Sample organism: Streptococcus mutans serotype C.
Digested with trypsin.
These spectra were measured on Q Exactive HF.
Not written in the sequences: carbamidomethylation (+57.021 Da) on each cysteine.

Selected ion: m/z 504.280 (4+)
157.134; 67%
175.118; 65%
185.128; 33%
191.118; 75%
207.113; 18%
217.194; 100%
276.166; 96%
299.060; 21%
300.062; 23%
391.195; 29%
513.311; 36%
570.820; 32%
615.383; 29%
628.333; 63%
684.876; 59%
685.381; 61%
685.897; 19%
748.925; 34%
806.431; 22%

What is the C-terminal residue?
Arginine, R.

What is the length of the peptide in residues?
17 residues long.

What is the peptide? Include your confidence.
  LAAFDKIDDLELPRIER | 99%

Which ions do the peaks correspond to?
157.134: a2; 175.118: y1; 185.128: b2; 391.195: internal FDK; 513.311: y8²⁺; 570.820: y9²⁺; 628.333: y10²⁺; 684.876: y11²⁺; 685.381: y11²⁺+i; 748.925: y12²⁺; 806.431: y13²⁺

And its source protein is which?
ABC transporter, membrane protein (SMU_248, Q8DW31), residues 24 to 40.

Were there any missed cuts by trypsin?
2 left uncut: after K6 and R14.

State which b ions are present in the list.
b2.